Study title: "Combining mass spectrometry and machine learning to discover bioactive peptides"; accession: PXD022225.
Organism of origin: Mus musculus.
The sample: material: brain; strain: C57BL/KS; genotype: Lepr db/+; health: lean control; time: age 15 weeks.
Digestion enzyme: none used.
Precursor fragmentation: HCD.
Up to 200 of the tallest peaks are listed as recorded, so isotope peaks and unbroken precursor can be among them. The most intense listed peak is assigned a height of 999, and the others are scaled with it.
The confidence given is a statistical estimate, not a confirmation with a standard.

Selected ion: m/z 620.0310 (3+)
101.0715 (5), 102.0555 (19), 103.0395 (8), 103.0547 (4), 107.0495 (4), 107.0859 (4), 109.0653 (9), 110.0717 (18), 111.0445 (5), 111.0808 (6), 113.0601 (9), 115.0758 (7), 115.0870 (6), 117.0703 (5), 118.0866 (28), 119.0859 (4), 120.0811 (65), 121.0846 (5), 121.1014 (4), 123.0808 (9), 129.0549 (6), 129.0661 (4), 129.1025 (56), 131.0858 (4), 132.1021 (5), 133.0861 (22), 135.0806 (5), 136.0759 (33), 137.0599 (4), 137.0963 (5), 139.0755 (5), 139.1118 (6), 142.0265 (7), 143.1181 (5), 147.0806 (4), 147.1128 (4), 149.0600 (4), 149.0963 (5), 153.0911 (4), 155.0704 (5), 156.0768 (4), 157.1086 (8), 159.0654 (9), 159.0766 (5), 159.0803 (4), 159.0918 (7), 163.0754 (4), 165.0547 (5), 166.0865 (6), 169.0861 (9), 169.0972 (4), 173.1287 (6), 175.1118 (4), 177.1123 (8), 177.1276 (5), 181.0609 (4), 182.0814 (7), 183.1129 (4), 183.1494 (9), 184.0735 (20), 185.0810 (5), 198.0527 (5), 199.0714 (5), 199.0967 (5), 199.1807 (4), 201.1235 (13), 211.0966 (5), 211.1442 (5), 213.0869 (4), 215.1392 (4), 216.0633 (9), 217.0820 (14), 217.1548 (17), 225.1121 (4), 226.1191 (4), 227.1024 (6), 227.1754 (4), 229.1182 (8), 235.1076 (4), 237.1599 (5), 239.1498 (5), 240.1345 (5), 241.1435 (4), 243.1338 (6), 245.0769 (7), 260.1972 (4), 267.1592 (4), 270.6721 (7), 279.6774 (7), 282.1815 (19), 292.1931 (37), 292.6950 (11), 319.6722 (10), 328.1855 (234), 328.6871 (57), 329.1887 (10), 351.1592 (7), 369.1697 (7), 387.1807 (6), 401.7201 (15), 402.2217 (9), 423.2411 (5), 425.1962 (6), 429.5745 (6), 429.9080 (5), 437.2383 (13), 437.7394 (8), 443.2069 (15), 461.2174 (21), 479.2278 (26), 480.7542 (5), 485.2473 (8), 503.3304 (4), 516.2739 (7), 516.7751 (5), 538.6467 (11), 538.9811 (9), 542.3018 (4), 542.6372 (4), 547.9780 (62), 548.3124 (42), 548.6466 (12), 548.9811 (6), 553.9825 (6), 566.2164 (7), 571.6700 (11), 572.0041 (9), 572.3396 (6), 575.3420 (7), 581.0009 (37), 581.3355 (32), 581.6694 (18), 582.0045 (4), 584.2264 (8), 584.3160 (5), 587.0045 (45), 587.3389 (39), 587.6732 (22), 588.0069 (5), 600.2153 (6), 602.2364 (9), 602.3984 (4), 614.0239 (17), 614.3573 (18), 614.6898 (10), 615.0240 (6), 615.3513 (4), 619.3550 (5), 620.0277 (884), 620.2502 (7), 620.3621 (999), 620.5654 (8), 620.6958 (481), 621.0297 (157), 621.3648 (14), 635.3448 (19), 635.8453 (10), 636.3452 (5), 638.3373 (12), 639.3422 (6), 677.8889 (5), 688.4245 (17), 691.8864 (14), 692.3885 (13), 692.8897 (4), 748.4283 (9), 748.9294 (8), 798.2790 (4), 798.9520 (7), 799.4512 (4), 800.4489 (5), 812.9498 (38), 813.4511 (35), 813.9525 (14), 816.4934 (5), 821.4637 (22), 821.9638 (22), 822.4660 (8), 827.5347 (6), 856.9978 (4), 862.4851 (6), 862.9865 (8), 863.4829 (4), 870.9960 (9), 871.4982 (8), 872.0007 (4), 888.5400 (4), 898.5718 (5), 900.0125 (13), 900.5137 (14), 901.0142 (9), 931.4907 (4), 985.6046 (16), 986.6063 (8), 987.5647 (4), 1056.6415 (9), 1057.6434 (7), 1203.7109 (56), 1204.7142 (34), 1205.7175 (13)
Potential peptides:
  RRLNDFASAVRILEVV (99%)
Mods: none
Elemental formula: C82H140N26O23
Theoretical neutral mass: 1857.0585 Da
Explained intensity: 74%
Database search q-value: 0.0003
Residues whose order the peaks leave open: L3-N4, V10-E14
Assignments: 118.0866 -> y1; 217.1548 -> y2; 827.5347 -> y7; 898.5718 -> y8; 985.6046 -> y9; 1056.6415 -> y10; 1203.7109 -> y11; 157.1086 -> b2++; 270.6721 -> b4++; 328.1855 -> b5++; 401.7201 -> b6++; 437.2383 -> b7++; 480.7542 -> b8++; 516.2739 -> b9++; 821.4637 -> b14++; 870.9960 -> b15++; 638.3373 -> b5-NH3; 319.6722 -> b5-NH3++; 635.3448 -> b11-NH3++; 691.8864 -> b12-NH3++; 748.4283 -> b13-NH3++; 812.9498 -> b14-NH3++; 862.4851 -> b15-NH3++; 614.0239 -> p-H2O+++; 620.0277 -> p+++; 159.0766 -> internal AS; 199.1807 -> internal IL-CO; 201.1235 -> internal EV-CO; 215.1392 -> internal LE-CO; 227.1754 -> internal IL; 229.1182 -> internal EV; 243.1338 -> internal LE; 102.0555 -> E immonium; 120.0811 -> F immonium; 121.0846 -> F immonium isotope; 328.6871 -> b5++ isotope; 329.1887 -> b5++ 2nd isotope; 402.2217 -> b6++ isotope; 437.7394 -> b7++ isotope; 516.7751 -> b9++ isotope; 614.3573 -> p-H2O+++ isotope; 614.6898 -> p-H2O+++ 2nd isotope; 615.0240 -> p-H2O+++ 3rd isotope; 620.3621 -> p+++ isotope; 620.6958 -> p+++ 2nd isotope; 621.0297 -> p+++ 3rd isotope; 635.8453 -> b11-NH3++ isotope; 636.3452 -> b11-NH3++ 2nd isotope; 639.3422 -> b5-NH3 isotope; 692.3885 -> b12-NH3++ isotope; 692.8897 -> b12-NH3++ 2nd isotope; 748.9294 -> b13-NH3++ isotope; 813.4511 -> b14-NH3++ isotope; 813.9525 -> b14-NH3++ 2nd isotope; 821.9638 -> b14++ isotope; 822.4660 -> b14++ 2nd isotope; 862.9865 -> b15-NH3++ isotope; 863.4829 -> b15-NH3++ 2nd isotope; 871.4982 -> b15++ isotope; 872.0007 -> b15++ 2nd isotope; 986.6063 -> y9 isotope; 1057.6434 -> y10 isotope; 1204.7142 -> y11 isotope; 1205.7175 -> y11 2nd isotope